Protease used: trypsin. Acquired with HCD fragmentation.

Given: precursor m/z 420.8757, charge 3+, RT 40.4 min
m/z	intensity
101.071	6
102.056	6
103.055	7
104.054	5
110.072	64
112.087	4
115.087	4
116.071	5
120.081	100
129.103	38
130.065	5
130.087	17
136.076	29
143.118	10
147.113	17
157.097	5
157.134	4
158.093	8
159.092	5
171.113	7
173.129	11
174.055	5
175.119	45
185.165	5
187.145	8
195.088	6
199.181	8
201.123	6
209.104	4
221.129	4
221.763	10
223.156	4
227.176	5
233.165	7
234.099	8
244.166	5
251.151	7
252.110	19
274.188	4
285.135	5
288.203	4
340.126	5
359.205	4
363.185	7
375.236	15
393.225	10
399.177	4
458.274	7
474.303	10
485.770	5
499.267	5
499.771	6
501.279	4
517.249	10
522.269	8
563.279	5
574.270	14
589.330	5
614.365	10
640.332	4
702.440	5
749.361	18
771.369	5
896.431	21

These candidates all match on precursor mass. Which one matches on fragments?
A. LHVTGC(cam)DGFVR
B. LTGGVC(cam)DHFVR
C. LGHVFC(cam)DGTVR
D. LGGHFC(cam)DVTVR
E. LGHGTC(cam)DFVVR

Option D. b and y ions that find a matching peak: 4 for A, 3 for B, 5 for C, 10 for D and 5 for E.

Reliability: very strong
Peak assignments: [(120.08, "imm(F)"), (110.07, "imm(H)"), (175.12, "y1"), (896.43, "y7"), (252.11, "int. GGH"), (749.36, "y6"), (375.24, "y3"), (574.27, "y10^2+"), (173.13, "int. VT-CO"), (474.30, "y4"), (143.12, "a2"), (517.25, "y8^2+"), (158.09, "y1-NH3"), (171.11, "b2"), (195.09, "int. GH"), (201.12, "int. VT"), (285.14, "int. HF"), (589.33, "y5"), (274.19, "y2"), (399.18, "int. GGHF"), (112.09, "imm(R-NH3)")]